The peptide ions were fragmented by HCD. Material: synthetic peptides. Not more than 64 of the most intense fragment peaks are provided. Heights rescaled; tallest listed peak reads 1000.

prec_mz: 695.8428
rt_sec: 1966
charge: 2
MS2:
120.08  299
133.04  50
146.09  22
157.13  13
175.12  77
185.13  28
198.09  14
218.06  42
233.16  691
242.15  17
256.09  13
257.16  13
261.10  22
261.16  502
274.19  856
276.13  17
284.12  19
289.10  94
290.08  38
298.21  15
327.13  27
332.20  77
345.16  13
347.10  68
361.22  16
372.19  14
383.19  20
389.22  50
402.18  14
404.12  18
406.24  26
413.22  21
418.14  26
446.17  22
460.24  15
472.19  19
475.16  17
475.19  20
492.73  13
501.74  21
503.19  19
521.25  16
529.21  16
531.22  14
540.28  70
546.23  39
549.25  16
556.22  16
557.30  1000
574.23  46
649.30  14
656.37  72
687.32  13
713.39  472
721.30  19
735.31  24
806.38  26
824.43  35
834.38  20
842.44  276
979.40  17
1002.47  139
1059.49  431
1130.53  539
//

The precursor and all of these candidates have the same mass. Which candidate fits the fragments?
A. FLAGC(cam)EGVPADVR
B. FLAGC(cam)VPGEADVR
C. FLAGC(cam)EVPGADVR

The answer is FLAGC(cam)EGVPADVR, option A.

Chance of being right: 0.99
Fragment annotation:
F immonium: 120.08
C(cam) immonium: 133.04
int(LA-CO): 157.13
y1+: 175.12
int(LA): 185.13
int(GC(cam)): 218.06
a2+: 233.16
int(LAG): 242.15
y2-NH3+: 257.16
b2+: 261.16
y2+: 274.19
int(PAD): 284.12
int(AGC(cam)): 289.10
int(C(cam)E): 290.08
b3+: 332.20
int(GC(cam)E): 347.10
a4+: 361.22
y3-NH3+: 372.19
int(EGVP): 383.19
b4+: 389.22
int(LAGC(cam)): 402.18
int(GC(cam)EG): 404.12
int(AGC(cam)E): 418.14
int(C(cam)EGV): 446.17
y9-H2O++: 492.73
y9++: 501.74
a5+: 521.25
y5-NH3+: 540.28
b5+: 549.25
y5+: 557.30
y6+: 656.37
y7+: 713.39
b7+: 735.31
a8+: 806.38
y8-H2O+: 824.43
b8+: 834.38
y8+: 842.44
b10+: 1002.47
y10+: 1059.49
y11+: 1130.53